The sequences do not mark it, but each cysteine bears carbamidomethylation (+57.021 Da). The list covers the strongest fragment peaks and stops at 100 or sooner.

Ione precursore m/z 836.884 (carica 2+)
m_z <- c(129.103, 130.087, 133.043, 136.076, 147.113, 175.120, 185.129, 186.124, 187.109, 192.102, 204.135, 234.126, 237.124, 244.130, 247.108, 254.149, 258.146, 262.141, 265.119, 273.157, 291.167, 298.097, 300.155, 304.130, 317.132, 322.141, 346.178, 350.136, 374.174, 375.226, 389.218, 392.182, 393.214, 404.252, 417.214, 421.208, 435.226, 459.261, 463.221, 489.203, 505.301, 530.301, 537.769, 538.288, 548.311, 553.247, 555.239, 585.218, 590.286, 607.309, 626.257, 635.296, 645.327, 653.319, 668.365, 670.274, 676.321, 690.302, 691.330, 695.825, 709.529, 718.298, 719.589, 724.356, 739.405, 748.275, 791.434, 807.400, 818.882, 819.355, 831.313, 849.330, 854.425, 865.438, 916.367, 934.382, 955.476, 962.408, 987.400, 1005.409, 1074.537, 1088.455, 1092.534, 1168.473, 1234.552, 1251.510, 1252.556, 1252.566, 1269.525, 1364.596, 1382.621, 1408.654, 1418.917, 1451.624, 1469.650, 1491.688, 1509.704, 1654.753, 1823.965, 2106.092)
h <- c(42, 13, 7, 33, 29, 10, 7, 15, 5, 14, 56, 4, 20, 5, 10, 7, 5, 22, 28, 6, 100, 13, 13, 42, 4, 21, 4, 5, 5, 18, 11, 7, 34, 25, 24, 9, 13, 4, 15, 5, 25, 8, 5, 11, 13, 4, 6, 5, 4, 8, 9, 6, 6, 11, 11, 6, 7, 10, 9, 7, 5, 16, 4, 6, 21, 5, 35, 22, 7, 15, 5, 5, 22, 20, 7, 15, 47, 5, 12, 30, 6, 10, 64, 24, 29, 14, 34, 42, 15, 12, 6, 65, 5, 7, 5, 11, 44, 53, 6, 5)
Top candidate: YTGVCHTDAYTLSGK
Probability correct: 0.99
Runners-up: none
Molecular formula: C72H109N19O25S
Calculated mass: 1671.7563 Da
Intensity explained: 68%
Bond coverage: 14 of 14
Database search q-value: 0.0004
Protein's organism: Sordaria macrospora
Neutral mass: 1671.753 Da
Peak identities: 129.103 (y1-H2O+), 130.087 (y1-NH3+), 133.043 (immonium C(cam)), 136.076 (immonium Y), 147.113 (y1+), 186.124 (y2-H2O+), 187.109 (y2-NH3+), 204.135 (y2+), 237.124 (a2+), 247.108 (b2-H2O+), 258.146 (int. TGV), 265.119 (b2+), 273.157 (y3-H2O+), 291.167 (y3+), 298.097 (int. CH), 304.130 (b3-H2O+), 322.141 (b3+), 350.136 (int. DAY), 393.214 (a4+), 404.252 (y4+), 421.208 (b4+), 505.301 (y5+), 537.769 (y10-H2O++), 626.257 (b11-H2O++), 668.365 (y6+), 676.321 (y12++), 690.302 (a6+), 695.825 (y13-H2O++), 718.298 (b6+), 739.405 (y7+), 819.355 (b7+), 854.425 (y8+), 916.367 (b8-H2O+), 934.382 (b8+), 955.476 (y9+), 987.400 (b9-H2O+), 1005.409 (b9+), 1092.534 (y10+), 1168.473 (b10+), 1234.552 (y11-H2O+), 1251.510 (b11-H2O+), 1252.566 (y11+), 1269.525 (b11+), 1364.596 (b12-H2O+), 1382.621 (b12+), 1408.654 (y13+), 1451.624 (b13-H2O+), 1469.650 (b13+), 1491.688 (y14-H2O+), 1509.704 (y14+)

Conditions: The biological material was derived from Sordaria macrospora. The sample: material: mycelium; medium: Sordaria Westergaard's medium with 50 nM biotin and 40 mg/L arginine; time: 4 days growth; treatment: biotin boost 10 µM, 30 min; extract: biotin affinity purification (Strep-Tactin). Digestion of the proteins employed trypsin. Data were collected on Q Exactive HF. These are deconvoluted peaks, so an ion of higher charge, the precursor included, can appear at its 1+ m/z.